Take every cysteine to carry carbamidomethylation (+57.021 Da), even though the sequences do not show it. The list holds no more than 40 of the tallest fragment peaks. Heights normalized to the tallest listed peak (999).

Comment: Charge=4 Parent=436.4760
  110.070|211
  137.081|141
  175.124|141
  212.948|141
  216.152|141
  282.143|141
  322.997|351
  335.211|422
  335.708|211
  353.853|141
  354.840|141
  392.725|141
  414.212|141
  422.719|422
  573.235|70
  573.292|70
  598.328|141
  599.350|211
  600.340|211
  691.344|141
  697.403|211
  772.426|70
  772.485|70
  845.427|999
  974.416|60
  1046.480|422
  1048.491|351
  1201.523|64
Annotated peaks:
  422.719 y7^2
  282.143 y7^3
  1046.480 y9 +SD
  598.328 b5
  697.403 b6 +V
  392.725 b7^2 +S
  414.212 y7-17^2
  110.070 imm. H
Proposed sequence: LLHYAVSDPSDDVRR, 90%
Chemical formula: C75H119N23O25 | Calculated monoisotopic mass: 1741.8747 Da | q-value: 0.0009 | Residues the ladder does not order: L1-A5, P9-R15

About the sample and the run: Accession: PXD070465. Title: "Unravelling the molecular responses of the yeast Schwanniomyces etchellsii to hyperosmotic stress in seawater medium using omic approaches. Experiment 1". Recorded for this sample: organism: Schwanniomyces etchellsii; strain: CECT 11406; material: yeast cells. The protease here was trypsin. Mass spectrometer used: TripleTOF 6600+.